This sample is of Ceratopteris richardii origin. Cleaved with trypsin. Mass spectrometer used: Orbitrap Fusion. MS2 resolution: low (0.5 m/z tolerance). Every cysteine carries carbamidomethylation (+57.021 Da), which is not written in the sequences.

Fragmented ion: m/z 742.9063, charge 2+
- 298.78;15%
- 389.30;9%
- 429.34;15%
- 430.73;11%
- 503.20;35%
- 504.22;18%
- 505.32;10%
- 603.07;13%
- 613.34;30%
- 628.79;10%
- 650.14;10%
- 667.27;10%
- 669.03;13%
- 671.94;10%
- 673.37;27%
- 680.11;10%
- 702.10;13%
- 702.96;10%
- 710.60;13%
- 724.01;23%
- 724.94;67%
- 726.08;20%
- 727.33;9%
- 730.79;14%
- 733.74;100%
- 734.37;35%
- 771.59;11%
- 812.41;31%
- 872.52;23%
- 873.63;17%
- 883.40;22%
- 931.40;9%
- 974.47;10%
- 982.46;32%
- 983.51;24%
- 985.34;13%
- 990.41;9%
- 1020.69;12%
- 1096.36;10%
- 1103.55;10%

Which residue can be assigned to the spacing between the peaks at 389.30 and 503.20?
The spacing comes out at 113.90. That corresponds to asparagine (N), residue mass 114.04.

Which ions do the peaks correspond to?
389.30	y3+
503.20	y4+
673.37	y6+
872.52	y8+
650.14	y12++
613.34	b6+
812.41	b8+
883.40	b9+
982.46	b10+
727.33	y7-NH3+
733.74	p-H2O++
983.51	b10+ M+1

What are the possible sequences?
ADLEALQAAVNTLR
Confidence: 0.99

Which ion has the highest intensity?
Peak at m/z 733.74, assigned p-H2O++: the whole peptide after loss of water.

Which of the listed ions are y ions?
y3, y4, y6, y8 and y12.